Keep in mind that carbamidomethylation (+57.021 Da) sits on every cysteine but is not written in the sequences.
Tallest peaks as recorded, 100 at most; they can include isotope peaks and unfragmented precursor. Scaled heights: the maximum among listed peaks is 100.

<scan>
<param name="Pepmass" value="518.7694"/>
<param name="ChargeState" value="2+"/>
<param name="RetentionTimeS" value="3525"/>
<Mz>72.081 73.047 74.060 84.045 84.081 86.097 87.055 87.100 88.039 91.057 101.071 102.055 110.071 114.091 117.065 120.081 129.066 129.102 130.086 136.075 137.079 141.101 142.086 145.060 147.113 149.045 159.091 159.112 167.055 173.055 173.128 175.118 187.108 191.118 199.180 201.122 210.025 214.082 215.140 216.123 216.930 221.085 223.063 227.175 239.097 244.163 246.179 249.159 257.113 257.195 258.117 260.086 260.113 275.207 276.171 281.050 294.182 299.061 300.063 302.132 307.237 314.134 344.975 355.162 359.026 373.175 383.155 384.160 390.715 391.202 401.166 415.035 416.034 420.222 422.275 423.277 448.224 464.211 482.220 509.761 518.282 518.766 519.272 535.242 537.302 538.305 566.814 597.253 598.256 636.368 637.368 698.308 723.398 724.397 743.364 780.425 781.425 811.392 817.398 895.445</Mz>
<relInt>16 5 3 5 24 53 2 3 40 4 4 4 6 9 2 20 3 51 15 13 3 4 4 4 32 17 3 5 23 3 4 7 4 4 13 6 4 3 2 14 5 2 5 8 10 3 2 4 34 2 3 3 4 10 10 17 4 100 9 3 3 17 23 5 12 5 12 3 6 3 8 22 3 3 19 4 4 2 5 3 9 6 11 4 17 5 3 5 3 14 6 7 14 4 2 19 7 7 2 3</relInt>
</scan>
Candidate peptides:
1. [+27.9949]-LDGSVDFKK (prob. 0.90)
Bonds covered: 8 of 8 | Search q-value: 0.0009 | Protein match: Fibrinogen gamma chain (FGG, P02679) | Neutral mass: 1035.524 Da | Order not fixed by the main ion series: none
Fragment assignments:
  147.11 y1+
  275.21 y2+
  422.28 y3+
  537.30 y4+
  636.37 y5+
  723.40 y6+
  780.43 y7+
  390.72 y7++
  895.45 y8+
  448.22 y8++
  142.09 b1+
  257.11 b2+
  314.13 b3+
  401.17 b4+
  129.10 y1-H2O+
  130.09 y1-NH3+
  257.20 y2-H2O+
  383.16 b4-H2O+
  482.22 b5-H2O+
  597.25 b6-H2O+
  114.09 a1+
  509.76 parent-H2O++
  518.77 parent++
  260.09 int DGS
  302.13 int SVD
  72.08 immonium V
  84.08 immonium K-NH3
  86.10 immonium L/I
  88.04 immonium D
  120.08 immonium F
  87.10 immonium L/I iso1
  258.12 b2+ iso1
  384.16 b4-H2O+ iso1
  423.28 y3+ iso1
  538.31 y4+ iso1
  598.26 b6-H2O+ iso1
  637.37 y5+ iso1
  724.40 y6+ iso1
  781.43 y7+ iso1

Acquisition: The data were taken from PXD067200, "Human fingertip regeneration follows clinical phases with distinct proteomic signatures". The sample originates from Homo sapiens. Proteolytic enzyme: trypsin. Note that the instrument was Q Exactive HF.